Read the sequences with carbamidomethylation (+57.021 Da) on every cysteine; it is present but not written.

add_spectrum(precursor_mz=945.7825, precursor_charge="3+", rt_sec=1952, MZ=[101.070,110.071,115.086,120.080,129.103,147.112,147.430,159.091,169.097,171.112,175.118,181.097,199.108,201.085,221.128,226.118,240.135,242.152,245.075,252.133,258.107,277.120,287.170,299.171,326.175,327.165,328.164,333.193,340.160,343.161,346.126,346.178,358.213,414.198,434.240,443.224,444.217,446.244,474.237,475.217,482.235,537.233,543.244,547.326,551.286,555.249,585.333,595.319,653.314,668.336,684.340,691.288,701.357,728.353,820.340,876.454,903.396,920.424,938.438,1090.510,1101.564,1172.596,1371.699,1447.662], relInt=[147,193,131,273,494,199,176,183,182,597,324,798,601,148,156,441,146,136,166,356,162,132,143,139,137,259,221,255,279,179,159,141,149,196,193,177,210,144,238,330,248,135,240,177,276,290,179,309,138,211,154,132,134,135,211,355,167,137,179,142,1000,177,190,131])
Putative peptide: PTFESEETKDTEAPTAPQNSQLTWK
Chance of being right: 0.99
Competing matches: none in contention
Mods: none
Elemental formula: C123H187N31O46
Mass error: +0.4 ppm
Share of listed intensity explained: 59%
Observed mass: 2834.326 Da
Annotated peaks: 101.070 Q immonium, 120.080 F immonium, 129.103 y1-H2O+, 147.112 y1+, 159.091 W immonium, 169.097 int AP, 171.112 a2+, 181.097 b2-H2O+, 199.108 b2+, 201.085 int EA, 226.118 int PQ, 242.152 int QL, 277.120 int FE, 328.164 b3-H2O+, 333.193 y2+, 340.160 int PQN, 346.126 int ESE, 346.178 b3+, 434.240 y3+, 443.224 int NSQL, 475.217 b4+, 547.326 y4+, 551.286 y9++, 555.249 int PQNSQ, 668.336 int PQNSQL, 691.288 b6+, 820.340 b7+, 876.454 y7+, 1101.564 y9+, 1172.596 y10+

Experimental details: Fragmentation method: HCD. Material: synthetic peptides.